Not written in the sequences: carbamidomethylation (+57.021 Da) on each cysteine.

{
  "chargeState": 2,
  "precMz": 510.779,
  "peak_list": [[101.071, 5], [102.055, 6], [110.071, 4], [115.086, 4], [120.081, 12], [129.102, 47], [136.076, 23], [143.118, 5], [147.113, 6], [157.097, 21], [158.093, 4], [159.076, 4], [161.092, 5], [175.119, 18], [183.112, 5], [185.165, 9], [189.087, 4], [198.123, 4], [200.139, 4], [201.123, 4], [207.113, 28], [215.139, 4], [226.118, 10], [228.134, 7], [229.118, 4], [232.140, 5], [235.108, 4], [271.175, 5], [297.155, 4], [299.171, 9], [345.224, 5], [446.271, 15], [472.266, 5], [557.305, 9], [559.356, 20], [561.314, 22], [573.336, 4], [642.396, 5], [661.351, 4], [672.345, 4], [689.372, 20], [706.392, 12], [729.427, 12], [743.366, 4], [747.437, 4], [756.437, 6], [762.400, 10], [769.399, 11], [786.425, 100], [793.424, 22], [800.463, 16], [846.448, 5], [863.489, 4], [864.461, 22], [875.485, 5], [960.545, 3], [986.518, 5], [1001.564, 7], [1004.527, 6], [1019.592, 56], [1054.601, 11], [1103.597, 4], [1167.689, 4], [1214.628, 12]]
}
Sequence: GVASM(ox)LTAVR
Estimated confidence: 0.99
PTMs: oxidation on M5 | Molecular formula: C42H77N13O14S | Theoretical neutral mass: 1019.5434 Da | Matched intensity: 33% | Bond coverage: 7 of 9 | Observed mass: 1019.543 Da | Order not fixed by the main ion series: G1-V2, A8-V9
Ions assigned:
a2	129.102
b2	157.097
y1-NH3	158.093
y1	175.119
a3	200.139
b3	228.134
y5-H2O 2+	271.175
b4-H2O	297.155
y3	345.224
y4	446.271
y5	559.356
y6-CH4SO	642.396
y6	706.392
y7-CH4SO	729.427
y7	793.424
y8-CH4SO	800.463
y8	864.461

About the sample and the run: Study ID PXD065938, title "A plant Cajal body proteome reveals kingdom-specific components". The biological source of the sample is Nicotiana benthamiana. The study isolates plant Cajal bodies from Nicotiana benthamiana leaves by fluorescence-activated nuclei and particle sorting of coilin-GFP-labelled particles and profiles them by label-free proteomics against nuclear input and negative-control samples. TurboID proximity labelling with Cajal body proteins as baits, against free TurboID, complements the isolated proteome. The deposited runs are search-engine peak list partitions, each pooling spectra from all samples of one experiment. Conditions of this sample: material: leaf nuclear fractions and isolated Cajal bodies; extract: fluorescence-activated sorted nuclei and particles, crosslink reversed; method: label-free, Orbitrap Exploris 480, top20 HCD; pooled peak list. The peptides result from digestion with trypsin. Processing: isotope clusters collapsed and converted to charge 1; other peaks left as measured.